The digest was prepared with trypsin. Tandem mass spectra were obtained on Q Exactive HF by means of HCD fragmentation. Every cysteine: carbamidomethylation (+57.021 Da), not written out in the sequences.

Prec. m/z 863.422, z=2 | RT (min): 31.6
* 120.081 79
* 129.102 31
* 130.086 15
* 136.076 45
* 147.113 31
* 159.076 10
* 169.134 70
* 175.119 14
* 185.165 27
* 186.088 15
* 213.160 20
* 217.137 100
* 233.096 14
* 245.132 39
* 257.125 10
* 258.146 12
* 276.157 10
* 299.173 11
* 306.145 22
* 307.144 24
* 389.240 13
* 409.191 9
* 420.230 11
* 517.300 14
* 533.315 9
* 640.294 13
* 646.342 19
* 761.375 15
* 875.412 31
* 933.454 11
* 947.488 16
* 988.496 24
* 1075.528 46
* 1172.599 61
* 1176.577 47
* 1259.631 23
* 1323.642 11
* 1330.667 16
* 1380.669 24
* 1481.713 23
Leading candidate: IMTGFTSLNDEQLEK, confident
Monoisotopic mass: 1724.8291 Da
Intensity explained: 61%
Measured neutral mass: 1724.829 Da
Residues the ladder does not order: I1-M2
Assigned peaks: a2 = 217.137, immonium F = 120.081, y10 = 1176.577, y9 = 1075.528, b2 = 245.132, y1 = 147.113, y1-H2O = 129.102, y7 = 875.412, y8 = 988.496, y12 = 1380.669, y13 = 1481.713, int TGF = 306.145, y5 = 646.342, y6 = 761.375, y1-NH3 = 130.086, y4 = 517.300, int MT = 233.096, y3 = 389.240, y2-H2O = 258.146, y11 = 1323.642, int TG = 159.076, y2 = 276.157